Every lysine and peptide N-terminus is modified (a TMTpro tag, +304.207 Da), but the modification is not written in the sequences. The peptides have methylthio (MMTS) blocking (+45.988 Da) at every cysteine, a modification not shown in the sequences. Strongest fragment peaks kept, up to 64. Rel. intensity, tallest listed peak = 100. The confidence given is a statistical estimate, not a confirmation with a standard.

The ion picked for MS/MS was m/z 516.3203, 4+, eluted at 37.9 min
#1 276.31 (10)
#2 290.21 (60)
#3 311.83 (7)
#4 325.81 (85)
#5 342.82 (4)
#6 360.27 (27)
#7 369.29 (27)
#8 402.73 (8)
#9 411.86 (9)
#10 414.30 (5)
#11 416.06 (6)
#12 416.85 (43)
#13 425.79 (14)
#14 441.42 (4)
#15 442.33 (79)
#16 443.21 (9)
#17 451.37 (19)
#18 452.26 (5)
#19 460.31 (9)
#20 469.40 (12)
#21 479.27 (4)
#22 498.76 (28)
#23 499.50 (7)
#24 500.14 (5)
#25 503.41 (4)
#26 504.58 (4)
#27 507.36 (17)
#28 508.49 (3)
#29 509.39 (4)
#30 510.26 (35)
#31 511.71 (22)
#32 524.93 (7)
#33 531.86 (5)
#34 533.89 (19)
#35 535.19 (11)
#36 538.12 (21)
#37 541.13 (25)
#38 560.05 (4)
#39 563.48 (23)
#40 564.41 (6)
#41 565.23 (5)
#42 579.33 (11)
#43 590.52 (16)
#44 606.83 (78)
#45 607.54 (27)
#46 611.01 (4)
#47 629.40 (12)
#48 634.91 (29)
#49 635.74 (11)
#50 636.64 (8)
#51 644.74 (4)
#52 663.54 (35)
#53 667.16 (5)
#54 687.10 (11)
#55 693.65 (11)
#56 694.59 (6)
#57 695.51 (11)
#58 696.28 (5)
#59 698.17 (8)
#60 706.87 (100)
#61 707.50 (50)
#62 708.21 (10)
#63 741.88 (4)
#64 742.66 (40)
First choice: HHASISELKK, probability 0.99
Modified residues: only the fixed ones
Elemental formula: C74[13C]21H159N19[15N]6O24
Precursor error: +0.2 ppm
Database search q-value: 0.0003
Species: Homo sapiens
Measured neutral mass: 2061.252 Da
Labelled peaks: 451.37 (y1); 563.48 (y4^2); 606.83 (y5^2); 663.54 (y6^2); 706.87 (y7^2); 742.66 (y8^2); 442.33 (b1); 579.33 (b2); 290.21 (b2^2); 325.81 (b3^2); 369.29 (b4^2); 425.79 (b5^2); 469.40 (b6^2); 533.89 (b7^2); 590.52 (b8^2); 416.85 (b5-H2O^2); 414.30 (a1); 443.21 (b1 13C); 452.26 (y1 13C)

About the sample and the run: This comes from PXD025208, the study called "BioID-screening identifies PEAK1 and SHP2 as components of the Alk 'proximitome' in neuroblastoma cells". The analysed material came from Homo sapiens. Experimental condition: strain: neuroblastoma cell line expressing inducible ALK-BirA*; material: cells; extract: streptavidin pull-down of biotinylated proteins. The digesting enzyme was trypsin. Fragmentation was carried out by CID, with Orbitrap Fusion Lumos as the instrument. Fragment tolerance: 0.5 m/z.